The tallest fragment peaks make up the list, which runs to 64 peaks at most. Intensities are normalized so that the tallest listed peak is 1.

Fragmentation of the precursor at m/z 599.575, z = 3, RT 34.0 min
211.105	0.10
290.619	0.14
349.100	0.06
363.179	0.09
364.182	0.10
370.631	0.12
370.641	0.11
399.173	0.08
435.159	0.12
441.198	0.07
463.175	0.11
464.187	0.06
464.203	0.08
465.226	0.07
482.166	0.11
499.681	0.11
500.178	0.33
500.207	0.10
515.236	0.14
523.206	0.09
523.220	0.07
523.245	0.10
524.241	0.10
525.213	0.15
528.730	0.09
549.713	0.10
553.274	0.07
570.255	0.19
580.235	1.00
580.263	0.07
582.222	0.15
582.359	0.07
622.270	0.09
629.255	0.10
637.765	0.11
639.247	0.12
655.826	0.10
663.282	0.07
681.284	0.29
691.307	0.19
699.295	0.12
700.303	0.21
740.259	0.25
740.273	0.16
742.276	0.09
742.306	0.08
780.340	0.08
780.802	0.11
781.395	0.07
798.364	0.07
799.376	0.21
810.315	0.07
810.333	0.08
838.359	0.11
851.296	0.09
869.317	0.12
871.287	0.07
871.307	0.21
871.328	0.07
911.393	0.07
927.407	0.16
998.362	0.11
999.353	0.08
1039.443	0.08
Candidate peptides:
  AFSYTEVEEC(+57.02)GC(+57.02)MGR with an M+1 precursor (90%)
PTMs: carbamidomethylation on C10 and carbamidomethylation on C12 | Calculated mass: 1794.7011 Da | Intensity explained: 46% | Bond coverage: 8 of 14
Matched peaks: 290.62 = y5^2, 349.10 = int GC(+57.02)M, 363.18 = y3, 370.63 = y6^2, 435.16 = y7^2, 499.68 = y8^2, 500.18 = y8^2 M+1, 523.21 = y4, 570.26 = b5, 580.24 = y5, 681.28 = b6-18, 699.30 = b6, 700.30 = b6 M+1, 740.26 = y6, 780.80 = y13-17^2, 798.36 = b7, 851.30 = y7-18, 869.32 = y7, 927.41 = b8, 998.36 = y8

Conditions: Species listed for the study: Homo sapiens and Sus scrofa domesticus. The digest was prepared with trypsin. Tandem mass spectra were obtained on Bruker Daltonics timsTOF series.